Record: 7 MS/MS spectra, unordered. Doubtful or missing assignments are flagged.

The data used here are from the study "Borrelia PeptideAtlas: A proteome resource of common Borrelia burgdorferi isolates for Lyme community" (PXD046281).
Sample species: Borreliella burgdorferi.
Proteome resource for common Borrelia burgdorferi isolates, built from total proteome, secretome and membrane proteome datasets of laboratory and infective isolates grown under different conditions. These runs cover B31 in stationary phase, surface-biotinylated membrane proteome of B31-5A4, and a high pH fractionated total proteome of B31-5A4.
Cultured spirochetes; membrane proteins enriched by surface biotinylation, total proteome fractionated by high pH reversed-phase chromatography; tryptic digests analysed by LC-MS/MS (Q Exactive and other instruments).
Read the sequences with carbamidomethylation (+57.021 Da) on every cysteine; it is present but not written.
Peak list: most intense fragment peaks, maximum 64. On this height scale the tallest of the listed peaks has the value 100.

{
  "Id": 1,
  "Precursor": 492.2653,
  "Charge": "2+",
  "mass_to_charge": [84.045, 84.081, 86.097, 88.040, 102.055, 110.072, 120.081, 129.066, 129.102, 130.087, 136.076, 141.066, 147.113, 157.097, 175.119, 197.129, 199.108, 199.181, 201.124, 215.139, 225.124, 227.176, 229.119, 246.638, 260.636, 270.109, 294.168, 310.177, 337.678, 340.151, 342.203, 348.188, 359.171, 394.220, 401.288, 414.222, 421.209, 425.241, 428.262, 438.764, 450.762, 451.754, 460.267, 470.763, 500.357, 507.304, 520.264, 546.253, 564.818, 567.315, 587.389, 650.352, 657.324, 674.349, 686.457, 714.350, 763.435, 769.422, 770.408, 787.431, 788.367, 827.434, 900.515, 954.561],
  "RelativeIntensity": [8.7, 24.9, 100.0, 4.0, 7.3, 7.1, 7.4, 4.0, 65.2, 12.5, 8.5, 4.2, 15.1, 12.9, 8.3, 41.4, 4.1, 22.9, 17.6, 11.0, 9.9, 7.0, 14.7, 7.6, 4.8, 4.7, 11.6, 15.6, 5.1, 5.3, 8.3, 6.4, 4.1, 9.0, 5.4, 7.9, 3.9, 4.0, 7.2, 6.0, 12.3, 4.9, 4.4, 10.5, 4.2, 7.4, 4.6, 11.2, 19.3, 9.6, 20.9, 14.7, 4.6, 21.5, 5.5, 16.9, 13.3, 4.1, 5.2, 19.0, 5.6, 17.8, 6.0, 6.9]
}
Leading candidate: no confident match

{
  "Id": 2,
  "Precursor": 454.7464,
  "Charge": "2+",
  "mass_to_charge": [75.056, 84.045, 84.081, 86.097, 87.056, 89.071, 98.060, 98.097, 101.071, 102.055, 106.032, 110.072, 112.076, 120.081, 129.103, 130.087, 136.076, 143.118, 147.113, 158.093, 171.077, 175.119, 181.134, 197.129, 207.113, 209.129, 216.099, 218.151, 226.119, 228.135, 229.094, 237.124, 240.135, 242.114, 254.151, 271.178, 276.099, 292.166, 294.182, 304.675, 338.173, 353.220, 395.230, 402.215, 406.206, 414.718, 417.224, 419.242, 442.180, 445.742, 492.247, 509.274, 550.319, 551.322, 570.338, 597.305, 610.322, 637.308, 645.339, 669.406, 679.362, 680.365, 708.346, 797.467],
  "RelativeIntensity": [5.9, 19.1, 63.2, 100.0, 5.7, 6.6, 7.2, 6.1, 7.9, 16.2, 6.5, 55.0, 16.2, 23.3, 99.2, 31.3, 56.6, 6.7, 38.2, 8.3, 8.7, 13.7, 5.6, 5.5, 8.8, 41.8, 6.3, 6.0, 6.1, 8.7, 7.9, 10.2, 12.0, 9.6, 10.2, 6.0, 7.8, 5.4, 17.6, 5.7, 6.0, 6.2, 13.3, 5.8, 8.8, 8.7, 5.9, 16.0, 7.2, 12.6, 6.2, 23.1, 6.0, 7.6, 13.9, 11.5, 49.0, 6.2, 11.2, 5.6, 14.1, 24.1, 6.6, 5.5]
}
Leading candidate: KNRN(+0.98)TFK
P(correct): 60%
Other candidates: KN(+0.98)RNTFK (confidence 25%)
Positional isomers that this scan does not fully resolve.
Peaks accounted for for the first candidate: y1 147.113; y2 294.182; y3 395.230; y1-H2O 129.103; y1-NH3 130.087; y4-H2O 492.247; b2-NH3 226.119; b5-H2O 597.305; parent-H2O++ 445.742; Imm-K-NH3 84.081; Imm-N 87.056; Imm-F 120.081

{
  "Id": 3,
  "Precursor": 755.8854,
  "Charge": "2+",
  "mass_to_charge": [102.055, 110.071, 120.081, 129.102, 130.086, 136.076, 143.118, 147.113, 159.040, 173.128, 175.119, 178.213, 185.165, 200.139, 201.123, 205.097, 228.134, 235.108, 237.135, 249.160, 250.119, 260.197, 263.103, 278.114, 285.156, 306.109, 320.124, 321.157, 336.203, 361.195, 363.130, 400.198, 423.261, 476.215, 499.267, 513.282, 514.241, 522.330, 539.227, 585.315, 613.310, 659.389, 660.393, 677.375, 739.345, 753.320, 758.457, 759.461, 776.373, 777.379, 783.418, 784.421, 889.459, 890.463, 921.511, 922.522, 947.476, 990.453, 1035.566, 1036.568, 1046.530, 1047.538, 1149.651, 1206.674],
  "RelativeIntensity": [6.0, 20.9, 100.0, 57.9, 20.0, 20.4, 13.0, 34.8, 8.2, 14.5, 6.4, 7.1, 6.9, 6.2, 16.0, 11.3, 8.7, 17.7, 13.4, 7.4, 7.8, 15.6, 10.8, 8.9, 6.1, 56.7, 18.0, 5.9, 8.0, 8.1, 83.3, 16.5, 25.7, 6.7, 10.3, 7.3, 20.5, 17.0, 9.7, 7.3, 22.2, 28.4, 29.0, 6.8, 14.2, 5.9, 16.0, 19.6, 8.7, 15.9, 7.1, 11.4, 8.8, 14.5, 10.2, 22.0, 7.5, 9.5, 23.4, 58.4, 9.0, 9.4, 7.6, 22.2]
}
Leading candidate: (+42.01)-DFGIN(+0.98)YVHVYIK
P(correct): 90%
Calculated mass: 1509.7504 Da
Cleavages seen: 11 of 11
Peaks accounted for: y1 147.113; y2 260.197; y3 423.261; y4 522.330; y5 659.389; y6 758.457; y7 921.511; y8 1036.568; y9 1149.651; y10 1206.674; y11++ 677.375; b6 753.320; y1-H2O 129.102; y1-NH3 130.086; VHV internal 336.203; YVH internal 400.198; YVHV internal 499.267; HVYI internal 513.282; Imm-H 110.071; Imm-F 120.081; Imm-Y 136.076

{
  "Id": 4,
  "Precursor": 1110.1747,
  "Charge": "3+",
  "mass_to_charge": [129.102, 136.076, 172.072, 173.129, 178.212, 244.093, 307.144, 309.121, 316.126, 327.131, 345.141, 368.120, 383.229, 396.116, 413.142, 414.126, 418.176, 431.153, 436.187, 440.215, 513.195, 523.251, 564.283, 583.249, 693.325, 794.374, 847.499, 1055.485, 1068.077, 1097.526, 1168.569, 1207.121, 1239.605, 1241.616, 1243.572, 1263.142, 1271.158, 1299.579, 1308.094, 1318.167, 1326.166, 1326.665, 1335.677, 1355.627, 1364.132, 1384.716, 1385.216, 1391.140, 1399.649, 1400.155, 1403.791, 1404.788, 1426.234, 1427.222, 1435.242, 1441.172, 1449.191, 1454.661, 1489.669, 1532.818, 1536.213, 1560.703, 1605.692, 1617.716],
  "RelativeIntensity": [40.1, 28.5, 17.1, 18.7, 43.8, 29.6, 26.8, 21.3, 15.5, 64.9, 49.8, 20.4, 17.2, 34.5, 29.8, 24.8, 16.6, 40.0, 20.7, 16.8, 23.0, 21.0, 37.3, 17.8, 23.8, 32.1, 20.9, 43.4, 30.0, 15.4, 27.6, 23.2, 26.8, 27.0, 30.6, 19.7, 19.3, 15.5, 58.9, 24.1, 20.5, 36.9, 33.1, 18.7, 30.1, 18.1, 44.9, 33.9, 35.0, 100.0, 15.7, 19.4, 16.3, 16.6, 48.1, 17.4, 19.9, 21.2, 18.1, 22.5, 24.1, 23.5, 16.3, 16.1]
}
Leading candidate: SGNGDVALEYERYYIEN(+0.98)DALNFTEKECK
P(correct): 70%
Other candidates: SGNGDVALEYERYYIENDALNFTEKECK picked at isotope +1 (confidence 15%)
The extra dalton could be deamidation or an isotope peak.
Peaks accounted for for the first candidate: y2 307.144; y3 436.187; y4 564.283; y5 693.325; y6 794.374; y8 1055.485; y9 1168.569; y10 1239.605; y19++ 1243.572; y20++ 1308.094; y22++ 1400.155; b4 316.126; b5 431.153; b13 1454.661; b14 1617.716; y1-H2O 129.102; y3-H2O 418.176; y20-NH3++ 1299.579; y21-H2O++ 1355.627; y22-H2O++ 1391.140; y23-NH3++ 1441.172; b5-H2O 413.142; b5-NH3 414.126; b6-NH3 513.195; b7-H2O 583.249; GN internal 172.072; YY internal 327.131; YYI internal 440.215; Imm-Y 136.076

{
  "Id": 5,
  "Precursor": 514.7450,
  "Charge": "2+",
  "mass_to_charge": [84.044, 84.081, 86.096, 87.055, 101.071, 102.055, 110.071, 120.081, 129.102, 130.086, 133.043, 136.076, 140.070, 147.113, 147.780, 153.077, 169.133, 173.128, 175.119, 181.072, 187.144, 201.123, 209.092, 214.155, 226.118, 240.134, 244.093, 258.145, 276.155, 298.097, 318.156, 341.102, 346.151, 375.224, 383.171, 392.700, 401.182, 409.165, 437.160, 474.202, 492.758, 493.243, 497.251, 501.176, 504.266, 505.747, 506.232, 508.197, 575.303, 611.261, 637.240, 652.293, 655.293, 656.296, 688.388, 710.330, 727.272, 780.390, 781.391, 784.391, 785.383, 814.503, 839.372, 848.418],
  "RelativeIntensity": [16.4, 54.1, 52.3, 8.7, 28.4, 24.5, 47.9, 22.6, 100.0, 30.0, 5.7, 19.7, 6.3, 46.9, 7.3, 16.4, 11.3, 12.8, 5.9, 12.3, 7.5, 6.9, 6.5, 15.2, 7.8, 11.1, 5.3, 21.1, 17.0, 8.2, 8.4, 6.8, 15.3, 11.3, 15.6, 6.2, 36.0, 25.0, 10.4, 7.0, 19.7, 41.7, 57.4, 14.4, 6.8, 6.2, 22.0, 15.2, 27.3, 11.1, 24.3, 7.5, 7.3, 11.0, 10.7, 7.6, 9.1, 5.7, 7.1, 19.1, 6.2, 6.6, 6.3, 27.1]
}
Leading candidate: (+42.01)-HCIAEVEK picked at isotope +1
P(correct): 90%
Calculated mass: 1026.4804 Da
Cleavages seen: 7 of 7
Peaks accounted for: y1 147.113; y2 276.155; y3 375.224; y4 504.266; y5 575.303; y6 688.388; y7 848.418; y1-H2O 129.102; y1-NH3 130.086; y2-H2O 258.145; CIAE internal 474.202; Imm-E-H2O 84.044; Imm-K-NH3 84.081; Imm-L/I 86.096; Imm-E 102.055; Imm-H 110.071; Imm-C(cam) 133.043

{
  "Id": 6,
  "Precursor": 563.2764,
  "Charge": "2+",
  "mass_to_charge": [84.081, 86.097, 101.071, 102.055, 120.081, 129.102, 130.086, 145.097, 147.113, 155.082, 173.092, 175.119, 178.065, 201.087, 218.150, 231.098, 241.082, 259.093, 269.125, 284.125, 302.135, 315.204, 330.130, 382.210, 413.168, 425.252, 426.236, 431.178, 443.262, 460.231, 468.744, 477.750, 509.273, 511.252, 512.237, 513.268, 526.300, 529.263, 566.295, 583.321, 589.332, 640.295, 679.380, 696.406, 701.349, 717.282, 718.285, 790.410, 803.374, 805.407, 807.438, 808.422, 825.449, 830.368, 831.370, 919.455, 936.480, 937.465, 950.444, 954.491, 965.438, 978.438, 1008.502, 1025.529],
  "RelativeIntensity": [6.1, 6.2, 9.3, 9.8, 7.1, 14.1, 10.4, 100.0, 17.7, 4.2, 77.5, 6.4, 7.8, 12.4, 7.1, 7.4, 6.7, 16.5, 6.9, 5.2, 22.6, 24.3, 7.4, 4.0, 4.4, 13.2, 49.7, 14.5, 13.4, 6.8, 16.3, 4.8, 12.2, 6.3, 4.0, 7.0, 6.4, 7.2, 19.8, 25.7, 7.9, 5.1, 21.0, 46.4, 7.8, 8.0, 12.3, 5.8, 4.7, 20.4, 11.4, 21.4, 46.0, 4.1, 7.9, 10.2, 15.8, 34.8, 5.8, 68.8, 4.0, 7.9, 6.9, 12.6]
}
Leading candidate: (+42.01)-EETIIT(+79.97)VAK
P(correct): 75%
Other candidates: (+42.01)-EET(+79.97)IITVAK (confidence 20%)
Positional isomers that this scan does not fully resolve.
Peaks accounted for for the first candidate: y1 147.113; y2 218.150; y7 825.449; y8 954.491; y8++ 477.750; y1-H2O 129.102; y1-NH3 130.086; y7-H2O 807.438; y7-NH3 808.422; y8-H2O 936.480; y8-NH3 937.465; y8-H2O++ 468.744; Imm-K-NH3 84.081; Imm-L/I 86.097; Imm-E 102.055

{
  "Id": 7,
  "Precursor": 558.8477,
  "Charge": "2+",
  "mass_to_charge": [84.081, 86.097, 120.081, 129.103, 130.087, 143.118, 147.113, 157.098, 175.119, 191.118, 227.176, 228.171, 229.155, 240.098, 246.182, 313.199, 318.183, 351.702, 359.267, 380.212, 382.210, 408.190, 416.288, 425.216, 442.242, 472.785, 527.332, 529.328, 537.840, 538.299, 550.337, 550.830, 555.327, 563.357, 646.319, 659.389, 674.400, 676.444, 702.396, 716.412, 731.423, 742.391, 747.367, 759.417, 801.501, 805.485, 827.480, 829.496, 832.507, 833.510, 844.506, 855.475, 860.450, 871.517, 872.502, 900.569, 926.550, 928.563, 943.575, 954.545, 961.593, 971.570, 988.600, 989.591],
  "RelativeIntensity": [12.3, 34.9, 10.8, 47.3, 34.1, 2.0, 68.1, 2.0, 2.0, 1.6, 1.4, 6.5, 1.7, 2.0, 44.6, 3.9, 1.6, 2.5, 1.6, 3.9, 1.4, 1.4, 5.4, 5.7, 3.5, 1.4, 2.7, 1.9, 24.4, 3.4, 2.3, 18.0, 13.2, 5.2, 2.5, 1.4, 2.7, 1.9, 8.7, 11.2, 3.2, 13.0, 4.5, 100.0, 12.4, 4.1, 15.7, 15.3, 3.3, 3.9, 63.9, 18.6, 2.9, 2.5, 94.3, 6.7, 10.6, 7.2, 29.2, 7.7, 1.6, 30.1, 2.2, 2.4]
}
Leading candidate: (+42.01)-IREIFGIVK
P(correct): 90%
Calculated mass: 1115.6703 Da
Cleavages seen: 8 of 8
Peaks accounted for: y1 147.113; y2 246.182; y3 359.267; y4 416.288; y5 563.357; y6 676.444; y7 805.485; y8 961.593; y1-H2O 129.103; y1-NH3 130.087; y2-H2O 228.171; y2-NH3 229.155; y8-H2O 943.575; y8-NH3++ 472.785; parent-NH3++ 550.337; IFG internal 318.183; Imm-K-NH3 84.081; Imm-L/I 86.097; Imm-F 120.081